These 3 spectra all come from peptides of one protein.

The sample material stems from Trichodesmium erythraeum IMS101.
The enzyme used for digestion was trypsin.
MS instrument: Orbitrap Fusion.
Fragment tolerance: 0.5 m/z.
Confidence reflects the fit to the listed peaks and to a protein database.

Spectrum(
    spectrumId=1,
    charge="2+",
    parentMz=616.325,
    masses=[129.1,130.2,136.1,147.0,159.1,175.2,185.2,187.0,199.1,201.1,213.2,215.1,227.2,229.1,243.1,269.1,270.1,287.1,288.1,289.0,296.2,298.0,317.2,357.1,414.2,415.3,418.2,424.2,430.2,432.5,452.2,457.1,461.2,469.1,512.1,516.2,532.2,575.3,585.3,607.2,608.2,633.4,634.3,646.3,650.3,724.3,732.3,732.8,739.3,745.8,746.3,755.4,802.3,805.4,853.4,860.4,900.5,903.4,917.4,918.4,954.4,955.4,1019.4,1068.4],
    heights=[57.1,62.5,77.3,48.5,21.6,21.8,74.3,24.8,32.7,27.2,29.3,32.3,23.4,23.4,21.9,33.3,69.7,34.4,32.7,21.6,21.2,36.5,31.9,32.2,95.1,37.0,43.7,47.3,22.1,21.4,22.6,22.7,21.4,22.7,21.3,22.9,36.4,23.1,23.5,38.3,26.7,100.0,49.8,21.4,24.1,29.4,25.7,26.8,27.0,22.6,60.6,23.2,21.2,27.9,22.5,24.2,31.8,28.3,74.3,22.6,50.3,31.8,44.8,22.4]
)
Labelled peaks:
y1-H2O: 129.1
y1: 147.0
imm. W: 159.1
y2-NH3: 243.1
a2: 287.1
b2-NH3: 298.0
y3: 317.2
y4: 418.2
b4-NH3: 469.1
y5: 532.2
prec-H2O++: 607.2
y6: 633.4
y6 13C: 634.3
y7: 746.3
y8: 860.4
y9: 917.4
y9 13C: 918.4
b9-H2O: 954.4
b9-H2O 13C: 955.4
b10-NH3: 1068.4
Sequence: QWGNLTNTGIK
Confidence: very strong

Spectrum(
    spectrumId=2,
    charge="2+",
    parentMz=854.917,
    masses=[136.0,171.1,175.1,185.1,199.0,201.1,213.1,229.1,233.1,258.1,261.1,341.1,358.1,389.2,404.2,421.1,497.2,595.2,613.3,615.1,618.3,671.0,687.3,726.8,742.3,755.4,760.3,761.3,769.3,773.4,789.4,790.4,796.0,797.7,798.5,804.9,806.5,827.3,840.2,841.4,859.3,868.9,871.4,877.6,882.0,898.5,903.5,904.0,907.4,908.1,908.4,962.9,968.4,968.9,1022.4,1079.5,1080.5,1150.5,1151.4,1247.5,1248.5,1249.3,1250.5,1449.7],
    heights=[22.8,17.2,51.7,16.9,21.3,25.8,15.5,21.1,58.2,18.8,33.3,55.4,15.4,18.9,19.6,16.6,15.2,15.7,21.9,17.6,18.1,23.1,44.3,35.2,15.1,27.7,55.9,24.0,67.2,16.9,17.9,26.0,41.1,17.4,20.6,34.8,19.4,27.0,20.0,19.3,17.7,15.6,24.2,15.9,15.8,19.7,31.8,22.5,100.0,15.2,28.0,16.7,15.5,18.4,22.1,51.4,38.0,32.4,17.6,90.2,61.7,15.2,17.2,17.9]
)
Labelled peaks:
y1: 175.1
a2: 233.1
b2: 261.1
y3: 404.2
b6-NH3: 613.3
b7: 687.3
y7-H2O: 742.3
y7: 760.3
y7 13C: 761.3
y15++: 798.5
y8: 907.4
y9: 1022.4
y10: 1079.5
y10 13C: 1080.5
y11: 1150.5
y11 13C: 1151.4
y12: 1247.5
y12 13C: 1248.5
Sequence: LFSNPAGDFGSLVNDR
Confidence: very strong

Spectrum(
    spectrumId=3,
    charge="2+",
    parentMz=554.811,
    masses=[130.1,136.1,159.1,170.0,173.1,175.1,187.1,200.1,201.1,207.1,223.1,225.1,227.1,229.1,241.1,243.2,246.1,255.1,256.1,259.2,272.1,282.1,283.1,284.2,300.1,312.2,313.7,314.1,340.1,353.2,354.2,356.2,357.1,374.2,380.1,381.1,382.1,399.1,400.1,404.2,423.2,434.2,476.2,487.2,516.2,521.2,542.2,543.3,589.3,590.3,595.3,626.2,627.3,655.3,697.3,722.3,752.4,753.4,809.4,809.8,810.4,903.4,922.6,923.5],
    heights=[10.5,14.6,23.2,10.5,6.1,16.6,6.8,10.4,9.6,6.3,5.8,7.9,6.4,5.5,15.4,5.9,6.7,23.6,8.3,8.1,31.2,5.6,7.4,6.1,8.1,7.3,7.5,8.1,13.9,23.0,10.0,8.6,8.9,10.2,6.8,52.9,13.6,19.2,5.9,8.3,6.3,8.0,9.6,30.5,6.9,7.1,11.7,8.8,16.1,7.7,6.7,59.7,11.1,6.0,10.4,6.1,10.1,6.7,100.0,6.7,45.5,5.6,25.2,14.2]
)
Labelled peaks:
imm. Y: 136.1
y1: 175.1
y2-NH3: 259.2
a2: 272.1
b2-H2O: 282.1
b2: 300.1
b3: 357.1
y4: 476.2
y5: 589.3
y5 13C: 590.3
y6: 752.4
y7: 809.4
y8: 922.6
y8 13C: 923.5
Sequence: WLGYLSITR
Confidence: very strong

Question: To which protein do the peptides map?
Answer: magnesium chelatase (Tery_0866, Q117Q2).

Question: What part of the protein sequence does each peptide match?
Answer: WLGYLSITR (527-535), QWGNLTNTGIK (539-549), LFSNPAGDFGSLVNDR (1011-1026).

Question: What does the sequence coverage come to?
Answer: Covered residues: 36/1248 (3%).